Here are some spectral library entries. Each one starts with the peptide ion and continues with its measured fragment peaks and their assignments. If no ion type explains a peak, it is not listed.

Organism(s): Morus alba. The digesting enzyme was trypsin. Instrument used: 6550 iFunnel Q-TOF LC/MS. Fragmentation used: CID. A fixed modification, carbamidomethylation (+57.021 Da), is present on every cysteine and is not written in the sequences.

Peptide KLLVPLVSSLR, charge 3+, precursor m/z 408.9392
[674.42, 88] <y6>;[664.48, 418] <b6>;[561.34, 316] <y5>;[551.38, 122] <b5>;[462.27, 655] <y4>;[454.34, 245] <b4>;[444.25, 58] <y4-H2O>;[386.24, 106] <y7++>;
[382.27, 82] <b7++>;[377.23, 72] <y7-H2O++>;[375.24, 120] <y3>;[355.27, 29] <b3>;[332.74, 34] <b6++>;[288.20, 62] <y2>;[281.16, 65] <y5++>;[276.20, 66] <b5++>;
[187.11, 74] <int VS>;[86.10, 391] <imm L/I>;[72.08, 999] <imm V>;[70.06, 789] <imm P>;[60.04, 37] <imm S>
P(correct): 99%

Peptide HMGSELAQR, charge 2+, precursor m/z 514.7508
[891.43, 422] <y8>;[760.40, 625] <y7>;[743.37, 40] <y7-NH3>;[655.28, 58] <b6>;[542.21, 141] <b5>;[328.15, 171] <b6++>;[326.12, 45] <b3>;[303.18, 55] <y2>;
[269.11, 575] <b2>;[241.11, 240] <a2>;[110.07, 999] <imm H>
P(correct): 99%

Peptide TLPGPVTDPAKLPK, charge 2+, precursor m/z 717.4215
[1219.70, 59] <y12>;[1065.61, 39] <y10>;[869.52, 76] <y8>;[768.45, 69] <y7>;[708.91, 75] <parent-NH3++>;[653.44, 32] <y6>;[610.35, 999] <y12++>;[601.85, 95] <y12-NH3++>;
[601.34, 31] <y12-H2O++>;[561.82, 114] <y11++>;[533.32, 102] <y10++>;[357.25, 65] <y3>;[244.16, 63] <y2>;[215.14, 147] <b2>;[201.12, 49] <int VT>;[187.14, 245] <a2>;
[70.06, 46] <imm P>
P(correct): 99%

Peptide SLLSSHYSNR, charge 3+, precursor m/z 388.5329
[539.26, 86] <y4>;[529.77, 57] <y9-H2O++>;[482.23, 756] <y8++>;[425.69, 260] <y7++>;[425.21, 38] <int LSSH>;[382.17, 125] <y6++>;[376.19, 48] <y3>;[338.66, 50] <y5++>;
[314.21, 50] <b3>;[201.12, 250] <b2>;[173.13, 999] <a2>;[86.09, 362] <imm L/I>;[60.04, 59] <a1>
P(correct): 99%

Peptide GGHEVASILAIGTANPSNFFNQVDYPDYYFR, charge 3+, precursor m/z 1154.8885
[1479.66, 135] <y11>;[1391.72, 134] <b15>;[1365.61, 97] <y10>;[1277.67, 86] <b14>;[1237.55, 96] <y9>;[1208.04, 112] <y20++>;[1149.21, 105] <parent-NH3+++>;[1138.50, 298] <y8>;
[1113.54, 164] <b22++>;[1048.58, 466] <b11>;[1036.45, 236] <y16++>;[1023.46, 281] <y7>;[935.50, 319] <b10>;[910.45, 168] <b19-NH3++>;[864.46, 198] <b9>;[860.39, 999] <y6>;
[733.37, 109] <b8-H2O>;[696.37, 100] <b15++>;[687.86, 84] <b15-NH3++>;[648.32, 180] <y4>;[638.28, 106] <b7>;[553.29, 96] <b12++>;[485.24, 113] <y3>;[480.22, 259] <b5>;
[370.17, 85] <int ANPS>;[322.18, 250] <y2>;[86.09, 142] <imm L/I>
P(correct): 99%